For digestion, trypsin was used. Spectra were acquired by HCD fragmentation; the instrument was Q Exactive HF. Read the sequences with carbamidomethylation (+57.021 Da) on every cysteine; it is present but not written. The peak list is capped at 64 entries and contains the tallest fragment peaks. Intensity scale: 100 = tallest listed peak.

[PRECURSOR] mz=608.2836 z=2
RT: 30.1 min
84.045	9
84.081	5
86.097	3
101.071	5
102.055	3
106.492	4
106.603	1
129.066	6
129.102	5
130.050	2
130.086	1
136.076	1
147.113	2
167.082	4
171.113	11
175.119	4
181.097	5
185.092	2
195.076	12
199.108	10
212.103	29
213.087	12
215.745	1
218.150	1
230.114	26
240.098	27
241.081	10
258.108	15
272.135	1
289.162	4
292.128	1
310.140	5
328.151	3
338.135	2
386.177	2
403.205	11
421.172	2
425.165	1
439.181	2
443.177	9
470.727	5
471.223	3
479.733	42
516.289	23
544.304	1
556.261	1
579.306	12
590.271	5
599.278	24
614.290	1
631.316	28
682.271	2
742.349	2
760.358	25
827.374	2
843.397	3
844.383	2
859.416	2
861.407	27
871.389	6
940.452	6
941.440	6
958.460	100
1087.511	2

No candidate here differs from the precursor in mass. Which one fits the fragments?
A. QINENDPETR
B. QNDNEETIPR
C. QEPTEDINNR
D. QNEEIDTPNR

C; QEPTEDINNR. Matched fragment ions of the b and y series: 3 for A, 2 for B, 11 for C and 4 for D.

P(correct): 99%
Fragment assignments: 175.119 (y(1)), 289.162 (y(2)), 403.205 (y(3)), 516.289 (y(4)), 631.316 (y(5)), 760.358 (y(6)), 861.407 (y(7)), 958.460 (y(8)), 479.733 (y(8)^2), 1087.511 (y(9)), 258.108 (b(2)), 272.135 (y(2)-17), 386.177 (y(3)-17), 614.290 (y(5)-17), 742.349 (y(6)-18), 843.397 (y(7)-18), 844.383 (y(7)-17), 940.452 (y(8)-18), 941.440 (y(8)-17), 470.727 (y(8)-18^2), 471.223 (y(8)-17^2), 240.098 (b(2)-18), 241.081 (b(2)-17), 338.135 (b(3)-17), 439.181 (b(4)-17), 682.271 (b(6)-18), 101.071 (a(1)), 230.114 (a(2)), 599.278 (precursor-18^2), 171.113 (int PT-28), 181.097 (int PT-18), 199.108 (int PT), 310.140 (int EPT-18), 328.151 (int EPT), 443.177 (int PTED), 556.261 (int PTEDI), 84.045 (Imm-E-18), 86.097 (Imm-L/I), 102.055 (Imm-E)